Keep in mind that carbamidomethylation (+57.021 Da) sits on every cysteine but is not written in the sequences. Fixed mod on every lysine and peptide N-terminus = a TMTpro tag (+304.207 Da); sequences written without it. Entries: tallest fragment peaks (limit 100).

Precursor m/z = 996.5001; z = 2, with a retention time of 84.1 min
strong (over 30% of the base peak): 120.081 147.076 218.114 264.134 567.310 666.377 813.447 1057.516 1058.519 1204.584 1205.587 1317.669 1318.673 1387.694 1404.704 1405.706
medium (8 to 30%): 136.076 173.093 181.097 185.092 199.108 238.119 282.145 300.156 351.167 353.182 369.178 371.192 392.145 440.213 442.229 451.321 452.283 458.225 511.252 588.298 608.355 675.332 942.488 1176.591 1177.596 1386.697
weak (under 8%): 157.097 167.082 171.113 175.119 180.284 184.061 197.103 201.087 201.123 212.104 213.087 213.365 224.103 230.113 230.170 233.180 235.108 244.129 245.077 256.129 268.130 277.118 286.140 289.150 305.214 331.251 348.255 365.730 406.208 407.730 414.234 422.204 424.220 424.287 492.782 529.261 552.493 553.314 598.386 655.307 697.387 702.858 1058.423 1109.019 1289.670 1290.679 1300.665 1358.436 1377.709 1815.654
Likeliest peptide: FDVFEDFISPTTAAQ
Assignment confidence: 99%
Next best: none
Elemental formula: C86[13C]7H135N17[15N]2O29; Monoisotopic mass: 1990.9849 Da; Explained intensity: 60%; Bond coverage: 12 of 14; Species: Mus musculus; Termini: one end was not made by the enzyme
Ion assignments: 120.08 (Imm-F); 147.08 (y1); 201.09 (y2-NH3); 218.11 (y2); 244.13 (int. TAA); 268.13 (int. SPT-H2O); 282.15 (int. PTT-H2O); 286.14 (int. SPT); 289.15 (y3); 300.16 (int. PTT); 305.21 (tag ion); 371.19 (int. PTTA); 392.15 (int. FED); 424.29 (a1); 442.23 (int. PTTAA); 452.28 (b1); 567.31 (b2); 588.30 (y6); 666.38 (b3); 675.33 (y7); 813.45 (b4); 942.49 (b5); 1057.52 (b6); 1058.52 (b6 13C); 1176.59 (a7); 1177.60 (a7 13C); 1204.58 (b7); 1205.59 (b7 13C); 1289.67 (a8); 1290.68 (a8 13C); 1317.67 (b8); 1386.70 (b9-H2O); 1404.70 (b9)

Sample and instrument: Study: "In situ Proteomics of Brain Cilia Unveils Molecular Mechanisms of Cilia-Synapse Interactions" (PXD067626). The origin of the sample is Mus musculus. Sample details: extract: streptavidin-enriched biotinylated proteins; fraction: fraction 5. Digested with trypsin. Acquired with HCD fragmentation.